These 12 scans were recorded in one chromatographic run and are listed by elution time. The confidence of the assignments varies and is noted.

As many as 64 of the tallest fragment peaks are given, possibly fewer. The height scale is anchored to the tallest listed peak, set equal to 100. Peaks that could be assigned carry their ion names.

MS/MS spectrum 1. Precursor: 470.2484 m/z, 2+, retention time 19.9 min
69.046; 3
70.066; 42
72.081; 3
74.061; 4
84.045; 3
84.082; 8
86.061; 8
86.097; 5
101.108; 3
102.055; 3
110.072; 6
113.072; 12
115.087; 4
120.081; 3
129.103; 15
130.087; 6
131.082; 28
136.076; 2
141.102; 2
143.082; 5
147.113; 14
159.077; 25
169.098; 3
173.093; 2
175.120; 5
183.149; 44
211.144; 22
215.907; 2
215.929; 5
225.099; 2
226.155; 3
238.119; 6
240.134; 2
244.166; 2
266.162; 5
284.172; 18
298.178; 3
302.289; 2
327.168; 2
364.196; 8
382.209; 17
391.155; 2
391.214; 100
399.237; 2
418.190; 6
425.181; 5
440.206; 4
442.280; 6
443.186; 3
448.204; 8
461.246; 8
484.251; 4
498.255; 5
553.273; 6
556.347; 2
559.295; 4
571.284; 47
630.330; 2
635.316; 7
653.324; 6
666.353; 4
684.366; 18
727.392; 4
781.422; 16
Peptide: no peptide assigned

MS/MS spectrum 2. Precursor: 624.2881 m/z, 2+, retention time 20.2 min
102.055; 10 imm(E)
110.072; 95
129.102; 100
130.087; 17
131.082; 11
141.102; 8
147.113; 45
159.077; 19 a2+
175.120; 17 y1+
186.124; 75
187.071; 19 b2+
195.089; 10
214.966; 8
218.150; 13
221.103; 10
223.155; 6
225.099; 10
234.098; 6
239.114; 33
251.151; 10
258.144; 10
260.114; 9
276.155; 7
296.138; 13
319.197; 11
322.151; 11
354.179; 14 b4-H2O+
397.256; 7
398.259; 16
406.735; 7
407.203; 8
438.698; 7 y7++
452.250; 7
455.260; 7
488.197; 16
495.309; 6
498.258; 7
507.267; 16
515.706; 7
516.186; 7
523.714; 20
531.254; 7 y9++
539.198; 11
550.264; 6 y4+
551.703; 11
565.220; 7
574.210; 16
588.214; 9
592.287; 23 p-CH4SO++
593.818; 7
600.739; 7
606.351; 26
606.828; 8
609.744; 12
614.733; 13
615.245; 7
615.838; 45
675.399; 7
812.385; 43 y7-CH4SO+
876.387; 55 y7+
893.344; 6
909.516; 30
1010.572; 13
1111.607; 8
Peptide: GEGKPNDLM[+15.9949]DR (prob. 60%)
Likely interfering peptide: HTTPHGVTVTAK [z=2] - 147.113 is y1+, 218.150 is y2+, 239.114 is b2+, 319.197 is y3+, 675.399 is y7+, 909.516 is y9+, 1111.607 is y11+

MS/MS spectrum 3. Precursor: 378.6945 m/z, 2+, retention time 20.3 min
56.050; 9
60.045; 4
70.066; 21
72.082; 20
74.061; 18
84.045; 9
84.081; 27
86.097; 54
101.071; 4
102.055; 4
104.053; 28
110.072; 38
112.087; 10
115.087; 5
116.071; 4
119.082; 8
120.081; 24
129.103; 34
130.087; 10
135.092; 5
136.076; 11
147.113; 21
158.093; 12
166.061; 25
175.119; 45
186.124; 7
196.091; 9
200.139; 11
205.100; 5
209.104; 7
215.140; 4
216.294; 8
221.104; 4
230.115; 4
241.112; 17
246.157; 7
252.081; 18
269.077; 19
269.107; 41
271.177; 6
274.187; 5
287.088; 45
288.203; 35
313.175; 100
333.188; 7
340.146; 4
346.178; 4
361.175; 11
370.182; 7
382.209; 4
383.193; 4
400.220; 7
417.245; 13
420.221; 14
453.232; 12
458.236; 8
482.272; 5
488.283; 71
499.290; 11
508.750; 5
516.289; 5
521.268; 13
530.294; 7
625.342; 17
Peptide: no reliable match

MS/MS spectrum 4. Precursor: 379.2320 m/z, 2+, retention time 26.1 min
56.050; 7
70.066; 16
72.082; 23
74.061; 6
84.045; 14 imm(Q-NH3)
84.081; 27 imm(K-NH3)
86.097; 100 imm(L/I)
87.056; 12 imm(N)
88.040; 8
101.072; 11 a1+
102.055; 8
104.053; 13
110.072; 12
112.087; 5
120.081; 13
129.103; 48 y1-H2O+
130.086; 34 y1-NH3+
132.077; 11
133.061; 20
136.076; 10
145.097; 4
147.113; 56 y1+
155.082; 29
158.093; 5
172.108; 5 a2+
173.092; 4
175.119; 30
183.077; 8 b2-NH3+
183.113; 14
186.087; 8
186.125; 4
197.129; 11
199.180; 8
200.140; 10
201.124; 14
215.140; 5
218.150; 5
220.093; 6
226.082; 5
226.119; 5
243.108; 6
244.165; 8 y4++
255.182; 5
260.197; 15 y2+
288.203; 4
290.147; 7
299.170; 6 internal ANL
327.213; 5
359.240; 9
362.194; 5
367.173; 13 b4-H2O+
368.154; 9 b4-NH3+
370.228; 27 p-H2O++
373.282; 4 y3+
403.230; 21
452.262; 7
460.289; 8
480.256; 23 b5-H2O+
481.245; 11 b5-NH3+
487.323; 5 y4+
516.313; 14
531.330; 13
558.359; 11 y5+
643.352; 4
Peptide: QAANLIK (prob. 90%)

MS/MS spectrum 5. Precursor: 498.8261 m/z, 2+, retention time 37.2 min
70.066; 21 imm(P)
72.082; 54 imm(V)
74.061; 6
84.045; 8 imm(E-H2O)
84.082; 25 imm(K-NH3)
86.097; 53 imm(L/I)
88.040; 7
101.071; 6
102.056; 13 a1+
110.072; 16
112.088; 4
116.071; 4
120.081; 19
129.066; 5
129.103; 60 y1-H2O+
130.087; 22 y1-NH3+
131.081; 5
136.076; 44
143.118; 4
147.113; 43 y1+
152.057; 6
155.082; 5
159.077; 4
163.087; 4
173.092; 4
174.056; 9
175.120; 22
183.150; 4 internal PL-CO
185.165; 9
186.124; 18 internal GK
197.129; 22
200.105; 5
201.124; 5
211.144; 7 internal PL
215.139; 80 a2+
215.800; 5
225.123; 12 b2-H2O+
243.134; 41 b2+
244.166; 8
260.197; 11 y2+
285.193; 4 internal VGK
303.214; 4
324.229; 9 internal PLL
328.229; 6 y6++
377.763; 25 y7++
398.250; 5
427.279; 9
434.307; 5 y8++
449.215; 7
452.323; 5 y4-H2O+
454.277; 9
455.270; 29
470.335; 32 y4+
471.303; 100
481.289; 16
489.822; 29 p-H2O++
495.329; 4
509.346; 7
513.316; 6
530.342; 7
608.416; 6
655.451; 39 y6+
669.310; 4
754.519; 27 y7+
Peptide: ELVGKPLLK (prob. 95%)

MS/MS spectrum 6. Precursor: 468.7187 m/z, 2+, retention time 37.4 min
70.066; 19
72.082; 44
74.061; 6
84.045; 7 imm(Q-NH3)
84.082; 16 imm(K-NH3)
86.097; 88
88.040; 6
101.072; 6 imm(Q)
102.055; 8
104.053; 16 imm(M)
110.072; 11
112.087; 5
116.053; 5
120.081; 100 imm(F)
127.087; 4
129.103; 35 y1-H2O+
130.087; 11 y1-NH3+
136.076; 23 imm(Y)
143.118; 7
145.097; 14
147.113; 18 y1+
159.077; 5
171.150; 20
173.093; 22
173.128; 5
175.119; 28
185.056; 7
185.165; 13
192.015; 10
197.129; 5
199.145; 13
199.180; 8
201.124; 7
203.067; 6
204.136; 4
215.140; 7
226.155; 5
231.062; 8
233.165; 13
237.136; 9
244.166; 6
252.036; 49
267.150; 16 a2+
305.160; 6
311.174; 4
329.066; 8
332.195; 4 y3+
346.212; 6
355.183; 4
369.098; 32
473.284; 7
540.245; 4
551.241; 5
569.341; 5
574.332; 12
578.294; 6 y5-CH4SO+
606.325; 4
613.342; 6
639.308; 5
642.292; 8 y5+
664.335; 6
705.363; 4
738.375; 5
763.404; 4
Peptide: FFYM[+15.9949]GQK (prob. 30%)

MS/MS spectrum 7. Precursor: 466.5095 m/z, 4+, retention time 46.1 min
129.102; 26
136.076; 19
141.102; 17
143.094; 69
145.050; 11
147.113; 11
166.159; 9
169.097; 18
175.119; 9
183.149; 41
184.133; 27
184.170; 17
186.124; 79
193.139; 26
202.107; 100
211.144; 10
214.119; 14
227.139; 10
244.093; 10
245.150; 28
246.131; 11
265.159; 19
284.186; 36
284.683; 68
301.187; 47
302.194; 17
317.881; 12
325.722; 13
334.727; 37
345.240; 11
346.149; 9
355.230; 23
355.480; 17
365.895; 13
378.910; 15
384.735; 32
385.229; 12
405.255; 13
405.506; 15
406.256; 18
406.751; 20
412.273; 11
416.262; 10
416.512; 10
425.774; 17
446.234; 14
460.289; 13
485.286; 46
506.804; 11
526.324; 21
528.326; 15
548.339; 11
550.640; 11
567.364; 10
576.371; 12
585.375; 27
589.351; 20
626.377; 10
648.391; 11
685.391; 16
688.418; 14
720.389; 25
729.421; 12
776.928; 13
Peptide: unassigned

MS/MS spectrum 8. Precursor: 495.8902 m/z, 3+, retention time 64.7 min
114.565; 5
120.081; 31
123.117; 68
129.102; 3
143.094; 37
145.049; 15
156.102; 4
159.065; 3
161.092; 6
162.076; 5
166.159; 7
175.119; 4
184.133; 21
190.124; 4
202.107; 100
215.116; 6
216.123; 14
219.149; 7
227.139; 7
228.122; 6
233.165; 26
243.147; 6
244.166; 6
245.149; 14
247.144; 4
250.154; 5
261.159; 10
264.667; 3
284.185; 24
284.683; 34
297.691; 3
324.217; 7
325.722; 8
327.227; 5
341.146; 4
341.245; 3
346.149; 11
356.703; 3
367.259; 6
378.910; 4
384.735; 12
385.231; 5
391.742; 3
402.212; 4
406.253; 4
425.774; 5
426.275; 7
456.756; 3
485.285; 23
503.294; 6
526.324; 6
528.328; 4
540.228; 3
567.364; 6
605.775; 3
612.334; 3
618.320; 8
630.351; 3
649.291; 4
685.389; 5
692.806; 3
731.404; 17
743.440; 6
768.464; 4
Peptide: none found

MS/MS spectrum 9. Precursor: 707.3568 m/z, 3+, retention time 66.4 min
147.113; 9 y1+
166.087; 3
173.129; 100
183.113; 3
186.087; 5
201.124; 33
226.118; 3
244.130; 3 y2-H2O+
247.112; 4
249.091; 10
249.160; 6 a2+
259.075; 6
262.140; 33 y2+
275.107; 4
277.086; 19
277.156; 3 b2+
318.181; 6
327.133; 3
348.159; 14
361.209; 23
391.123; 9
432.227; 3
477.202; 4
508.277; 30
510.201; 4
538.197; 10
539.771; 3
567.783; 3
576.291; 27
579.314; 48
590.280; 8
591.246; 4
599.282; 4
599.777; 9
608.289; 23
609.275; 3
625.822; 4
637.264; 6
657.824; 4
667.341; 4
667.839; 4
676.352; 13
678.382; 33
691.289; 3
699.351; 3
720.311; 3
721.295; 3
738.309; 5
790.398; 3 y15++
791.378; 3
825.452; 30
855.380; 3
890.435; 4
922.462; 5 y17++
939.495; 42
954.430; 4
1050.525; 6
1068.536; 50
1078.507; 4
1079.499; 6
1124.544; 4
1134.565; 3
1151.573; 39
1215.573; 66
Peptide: YLYTLIANEEFASSAGKDK (prob. 25%)
Likely interfering peptide: TVM[+15.9949]ENFVAFVDK [z=2] - 201.124 is b2+, 348.159 is b3+, 361.209 is y3+, 477.202 is b4+, 508.277 is y4+, 579.314 is y5+, 591.246 is b5+, 678.382 is y6+, 825.452 is y7+, 939.495 is y8+, 1068.536 is y9+, 1215.573 is y10+

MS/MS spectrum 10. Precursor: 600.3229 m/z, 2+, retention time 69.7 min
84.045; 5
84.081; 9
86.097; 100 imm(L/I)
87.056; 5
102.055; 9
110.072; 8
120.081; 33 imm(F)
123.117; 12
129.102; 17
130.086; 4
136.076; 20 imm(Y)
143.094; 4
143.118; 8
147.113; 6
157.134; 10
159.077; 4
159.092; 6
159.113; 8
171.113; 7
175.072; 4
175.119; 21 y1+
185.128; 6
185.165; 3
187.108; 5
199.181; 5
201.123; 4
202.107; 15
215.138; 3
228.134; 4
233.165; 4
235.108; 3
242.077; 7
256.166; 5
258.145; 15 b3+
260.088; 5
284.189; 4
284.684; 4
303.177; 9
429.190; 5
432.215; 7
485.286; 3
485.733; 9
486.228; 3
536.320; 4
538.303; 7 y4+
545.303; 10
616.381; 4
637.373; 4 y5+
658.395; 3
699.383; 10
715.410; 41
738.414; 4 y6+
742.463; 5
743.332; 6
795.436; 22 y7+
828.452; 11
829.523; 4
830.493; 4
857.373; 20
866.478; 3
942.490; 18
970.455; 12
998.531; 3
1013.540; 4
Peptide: SGLFGTVSLYR (prob. 85%)

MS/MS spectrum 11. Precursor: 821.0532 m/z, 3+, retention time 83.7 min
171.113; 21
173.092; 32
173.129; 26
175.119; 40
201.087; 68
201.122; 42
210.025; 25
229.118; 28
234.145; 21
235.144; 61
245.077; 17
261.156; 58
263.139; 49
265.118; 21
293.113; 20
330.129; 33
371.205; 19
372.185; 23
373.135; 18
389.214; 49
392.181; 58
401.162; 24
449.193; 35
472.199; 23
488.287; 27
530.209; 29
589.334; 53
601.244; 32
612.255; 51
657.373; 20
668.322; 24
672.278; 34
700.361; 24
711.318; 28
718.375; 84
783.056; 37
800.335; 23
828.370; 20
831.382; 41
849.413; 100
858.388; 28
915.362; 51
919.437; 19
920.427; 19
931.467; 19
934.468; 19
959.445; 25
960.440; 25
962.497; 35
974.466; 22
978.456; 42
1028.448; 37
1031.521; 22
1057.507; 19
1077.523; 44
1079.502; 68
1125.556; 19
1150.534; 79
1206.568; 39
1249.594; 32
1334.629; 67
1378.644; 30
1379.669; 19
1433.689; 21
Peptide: none found

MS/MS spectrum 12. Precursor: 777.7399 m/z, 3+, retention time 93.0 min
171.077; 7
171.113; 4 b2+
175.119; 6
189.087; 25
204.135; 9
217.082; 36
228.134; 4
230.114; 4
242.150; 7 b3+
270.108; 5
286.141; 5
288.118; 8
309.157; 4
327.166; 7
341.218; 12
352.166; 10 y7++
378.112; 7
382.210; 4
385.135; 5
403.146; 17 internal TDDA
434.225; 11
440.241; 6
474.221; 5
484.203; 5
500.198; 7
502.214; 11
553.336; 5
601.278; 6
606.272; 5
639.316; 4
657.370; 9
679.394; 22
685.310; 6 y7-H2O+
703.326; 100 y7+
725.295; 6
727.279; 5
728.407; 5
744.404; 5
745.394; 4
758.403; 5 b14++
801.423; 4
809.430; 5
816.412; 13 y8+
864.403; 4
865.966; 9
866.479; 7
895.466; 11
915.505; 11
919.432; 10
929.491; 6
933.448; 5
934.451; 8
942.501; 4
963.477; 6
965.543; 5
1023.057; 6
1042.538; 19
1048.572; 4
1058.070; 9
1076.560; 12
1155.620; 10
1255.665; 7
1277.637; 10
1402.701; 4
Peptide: AVAETTIVWKDTVTLGTDDAPK (prob. 35%)

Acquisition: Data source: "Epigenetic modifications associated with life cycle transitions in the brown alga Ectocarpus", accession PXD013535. Sample source (organism): Ectocarpus siliculosus. The study surveys histone post-translational modifications in the brown alga Ectocarpus by mass spectrometry of gel-purified histones. It combines this census with ChIP-seq and RNA-seq of sporophyte and gametophyte generations to relate histone marks to generation-biased gene expression. The deposited runs are identification runs. Enzyme used for proteolysis: trypsin. Which instrument and fragmentation? Q Exactive HF-X and HCD.